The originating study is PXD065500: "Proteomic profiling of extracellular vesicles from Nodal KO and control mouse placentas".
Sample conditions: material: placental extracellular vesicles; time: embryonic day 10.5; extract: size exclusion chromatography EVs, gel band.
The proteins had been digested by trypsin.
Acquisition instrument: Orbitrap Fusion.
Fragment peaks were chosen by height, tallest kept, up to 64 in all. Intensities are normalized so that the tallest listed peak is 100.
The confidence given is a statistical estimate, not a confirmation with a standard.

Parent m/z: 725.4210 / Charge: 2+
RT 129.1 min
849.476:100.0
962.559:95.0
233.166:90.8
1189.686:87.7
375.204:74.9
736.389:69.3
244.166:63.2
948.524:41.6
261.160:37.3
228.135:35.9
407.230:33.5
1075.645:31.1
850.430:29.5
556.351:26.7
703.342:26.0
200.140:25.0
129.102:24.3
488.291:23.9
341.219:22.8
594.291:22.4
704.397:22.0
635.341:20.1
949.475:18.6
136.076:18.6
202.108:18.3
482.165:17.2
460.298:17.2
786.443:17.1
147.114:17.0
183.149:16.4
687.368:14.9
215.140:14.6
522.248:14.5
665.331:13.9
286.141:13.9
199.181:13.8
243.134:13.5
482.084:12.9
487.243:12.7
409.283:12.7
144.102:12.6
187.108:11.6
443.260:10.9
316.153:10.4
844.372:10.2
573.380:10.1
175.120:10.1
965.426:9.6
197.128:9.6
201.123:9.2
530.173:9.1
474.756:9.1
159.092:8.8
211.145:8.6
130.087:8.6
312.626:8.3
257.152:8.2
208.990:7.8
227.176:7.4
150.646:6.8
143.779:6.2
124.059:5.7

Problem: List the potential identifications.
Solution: FLNLLLTLDYPK
Confidence in the match: 99%

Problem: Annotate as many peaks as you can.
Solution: [(147.11, "y1"), (244.17, "y2"), (407.23, "y3"), (635.34, "y5"), (736.39, "y6"), (849.48, "y7"), (962.56, "y8"), (1075.65, "y9"), (1189.69, "y10"), (261.16, "b2"), (375.20, "b3"), (488.29, "b4"), (129.10, "y1-18"), (130.09, "y1-17"), (233.17, "a2"), (460.30, "a4"), (197.13, "internal LT-18"), (199.18, "internal LL-28"), (200.14, "internal LN-28"), (215.14, "internal LT"), (227.18, "internal LL"), (228.14, "internal LN"), (341.22, "internal LNL"), (136.08, "imm Y")]